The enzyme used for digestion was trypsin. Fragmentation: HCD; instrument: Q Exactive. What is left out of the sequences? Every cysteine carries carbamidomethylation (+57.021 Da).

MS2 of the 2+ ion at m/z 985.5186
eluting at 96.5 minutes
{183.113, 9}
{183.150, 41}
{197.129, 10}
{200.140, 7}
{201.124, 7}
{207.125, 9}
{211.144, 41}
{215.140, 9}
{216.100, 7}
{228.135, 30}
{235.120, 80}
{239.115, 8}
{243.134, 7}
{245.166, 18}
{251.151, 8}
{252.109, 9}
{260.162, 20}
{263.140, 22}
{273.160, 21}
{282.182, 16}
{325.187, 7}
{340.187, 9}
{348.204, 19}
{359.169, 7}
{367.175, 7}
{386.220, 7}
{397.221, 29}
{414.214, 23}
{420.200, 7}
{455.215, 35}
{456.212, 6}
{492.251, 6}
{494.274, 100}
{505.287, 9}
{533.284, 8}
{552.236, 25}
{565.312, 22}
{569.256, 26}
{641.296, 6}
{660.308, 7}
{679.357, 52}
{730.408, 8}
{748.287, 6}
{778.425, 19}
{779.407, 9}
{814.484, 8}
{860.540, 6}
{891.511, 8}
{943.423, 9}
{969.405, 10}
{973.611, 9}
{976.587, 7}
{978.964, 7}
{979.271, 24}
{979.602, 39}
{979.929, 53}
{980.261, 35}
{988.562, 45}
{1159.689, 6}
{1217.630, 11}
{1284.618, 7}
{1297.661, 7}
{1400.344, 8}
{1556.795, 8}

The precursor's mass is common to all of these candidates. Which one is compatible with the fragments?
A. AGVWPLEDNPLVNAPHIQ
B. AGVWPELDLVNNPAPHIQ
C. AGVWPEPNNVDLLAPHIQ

Result: A, AGVWPLEDNPLVNAPHIQ. Matching b and y ions: 11 for A, 8 for B and 7 for C.

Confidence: probable, 90%
Peak labels:
a3: 200.140
b3: 228.135
y2-NH3: 243.134
y2: 260.162
internal NPL: 325.187
internal PLE: 340.187
internal PHI: 348.204
a4: 386.220
y3: 397.221
b4: 414.214
internal NAPH: 420.200
internal PLED: 455.215
y4: 494.274
y5: 565.312
internal PLEDN: 569.256
y6: 679.357
y7: 778.425
y8: 891.511
y9: 988.562
y11: 1217.630